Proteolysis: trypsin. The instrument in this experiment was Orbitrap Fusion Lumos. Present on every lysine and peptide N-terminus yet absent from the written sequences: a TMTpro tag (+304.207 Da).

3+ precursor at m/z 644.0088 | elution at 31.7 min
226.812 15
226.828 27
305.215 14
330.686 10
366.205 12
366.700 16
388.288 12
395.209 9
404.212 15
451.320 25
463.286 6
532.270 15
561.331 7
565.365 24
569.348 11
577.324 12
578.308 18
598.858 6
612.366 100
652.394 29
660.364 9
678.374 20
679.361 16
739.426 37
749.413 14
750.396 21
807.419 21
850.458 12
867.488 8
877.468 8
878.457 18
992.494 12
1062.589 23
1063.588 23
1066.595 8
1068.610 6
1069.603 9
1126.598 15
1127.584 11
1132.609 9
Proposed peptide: TGN[+0.9840]TAGANAQSSNK (possible)
What each peak is: 305.215 is tag ion | 451.320 is y1 | 463.286 is b2 | 565.365 is y2 | 578.308 is b3 | 652.394 is y3 | 679.361 is b4 | 739.426 is y4 | 750.396 is b5 | 807.419 is b6 | 850.458 is y5-NH3 | 867.488 is y5 | 878.457 is b7 | 992.494 is b8